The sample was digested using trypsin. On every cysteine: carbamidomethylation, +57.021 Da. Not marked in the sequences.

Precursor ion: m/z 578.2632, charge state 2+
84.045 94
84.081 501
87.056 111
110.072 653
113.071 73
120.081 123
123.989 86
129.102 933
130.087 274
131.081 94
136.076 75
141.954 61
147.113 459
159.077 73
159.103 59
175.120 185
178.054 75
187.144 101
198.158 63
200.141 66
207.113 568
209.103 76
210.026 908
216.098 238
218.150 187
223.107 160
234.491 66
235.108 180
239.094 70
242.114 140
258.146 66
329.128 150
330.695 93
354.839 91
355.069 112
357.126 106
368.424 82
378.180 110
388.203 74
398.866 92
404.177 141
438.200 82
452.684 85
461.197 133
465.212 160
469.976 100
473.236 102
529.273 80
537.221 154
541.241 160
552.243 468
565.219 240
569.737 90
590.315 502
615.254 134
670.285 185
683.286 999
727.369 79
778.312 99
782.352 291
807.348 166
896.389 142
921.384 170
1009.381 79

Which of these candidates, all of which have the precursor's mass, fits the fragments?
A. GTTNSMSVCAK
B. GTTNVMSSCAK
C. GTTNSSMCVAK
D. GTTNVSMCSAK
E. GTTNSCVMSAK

Final answer: B, GTTNVMSSCAK. b and y ions that find a matching peak: 7 for A, 10 for B, 6 for C, 8 for D and 6 for E.

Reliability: near certain, 99%
Peak assignments: Imm-K-NH3 at 84.081; Imm-N at 87.056; y(1)-H2O at 129.102; y(1)-NH3 at 130.087; a(2) at 131.081; y(1) at 147.113; b(2) at 159.077; y(2)-H2O at 200.141; y(2) at 218.150; b(3)-H2O at 242.114; y(3) at 378.180; y(4) at 465.212; b(5) at 473.236; y(10)-NH3(2+) at 541.241; y(5) at 552.243; y(6) at 683.286; y(7) at 782.352; y(8) at 896.389